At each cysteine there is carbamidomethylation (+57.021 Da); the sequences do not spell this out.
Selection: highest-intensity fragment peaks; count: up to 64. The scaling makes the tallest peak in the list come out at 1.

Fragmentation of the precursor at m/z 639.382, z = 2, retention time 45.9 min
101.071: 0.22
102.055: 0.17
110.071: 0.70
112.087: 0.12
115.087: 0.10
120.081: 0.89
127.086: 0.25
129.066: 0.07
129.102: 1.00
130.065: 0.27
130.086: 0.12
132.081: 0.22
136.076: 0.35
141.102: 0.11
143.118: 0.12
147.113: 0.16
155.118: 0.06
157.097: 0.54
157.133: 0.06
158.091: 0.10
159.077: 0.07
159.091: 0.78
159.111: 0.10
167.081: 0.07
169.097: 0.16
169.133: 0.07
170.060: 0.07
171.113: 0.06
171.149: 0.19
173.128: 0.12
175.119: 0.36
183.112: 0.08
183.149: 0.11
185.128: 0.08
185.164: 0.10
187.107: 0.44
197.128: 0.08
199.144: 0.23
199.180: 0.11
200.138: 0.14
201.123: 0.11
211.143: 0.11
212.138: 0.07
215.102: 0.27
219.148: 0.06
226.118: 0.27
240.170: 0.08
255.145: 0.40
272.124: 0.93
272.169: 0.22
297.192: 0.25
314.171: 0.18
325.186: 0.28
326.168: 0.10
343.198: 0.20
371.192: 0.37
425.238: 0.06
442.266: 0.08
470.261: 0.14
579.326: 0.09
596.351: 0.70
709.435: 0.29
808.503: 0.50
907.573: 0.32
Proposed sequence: GVDVVVIPAGVPR
Est. probability: 99%
PTMs: none | Theoretical neutral mass: 1276.7503 Da | Bonds covered: 8 of 12 | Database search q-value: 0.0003 | Observed mass: 1276.749 Da
Peaks accounted for: 175.119 = y1, 272.169 = y2, 596.351 = y6, 709.435 = y7, 808.503 = y8, 907.573 = y9, 157.097 = b2, 272.124 = b3, 371.192 = b4, 470.261 = b5, 158.091 = y1-NH3, 255.145 = y2-NH3, 579.326 = y6-NH3, 129.102 = a2, 343.198 = a4, 442.266 = a5, 226.118 = int(PAG), 314.171 = int(VDV), 325.186 = int(PAGV), 112.087 = immonium R-NH3

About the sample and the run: Protease used: trypsin. Fragmentation was carried out by HCD.